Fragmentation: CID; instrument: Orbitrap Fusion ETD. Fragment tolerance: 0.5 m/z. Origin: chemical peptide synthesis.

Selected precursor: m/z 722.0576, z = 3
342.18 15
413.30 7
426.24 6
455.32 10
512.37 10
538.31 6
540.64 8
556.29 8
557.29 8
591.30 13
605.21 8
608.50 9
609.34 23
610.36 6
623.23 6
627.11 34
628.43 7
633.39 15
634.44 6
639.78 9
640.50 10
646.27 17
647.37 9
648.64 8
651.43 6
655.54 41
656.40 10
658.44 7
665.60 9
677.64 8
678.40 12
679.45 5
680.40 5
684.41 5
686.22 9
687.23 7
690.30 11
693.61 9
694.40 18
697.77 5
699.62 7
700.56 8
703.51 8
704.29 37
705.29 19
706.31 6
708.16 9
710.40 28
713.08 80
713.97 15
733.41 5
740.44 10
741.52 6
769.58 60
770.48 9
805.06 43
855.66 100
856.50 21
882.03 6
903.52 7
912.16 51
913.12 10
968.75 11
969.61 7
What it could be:
1. DLLLTALDGGDPVLSGTTHIR (secure)
Modified residues: none
Calculated mass: 2163.1535 Da
Error: -1.2 ppm
Termini: one end was not made by the enzyme
Residues the ladder does not order: D1-L2, A6-L7, G9-P12, V13-S15, G16-R21
Peak assignments: y17++ 855.66; y14++ 713.08; y15++ or b16++ 769.58; y18++ 912.16; y16++ 805.06; y13++ 655.54; y12++ or y5 627.11; b6-H2O or y5-H2O 609.34; y19+++ or y13-H2O++ 646.27; b3 342.18; b12++ 591.30; y19++ 968.75; b4 455.32; b7 740.44; y18+++ 608.50; b5 556.29; b7 iso1 741.52; b5-H2O 538.31; y6 684.41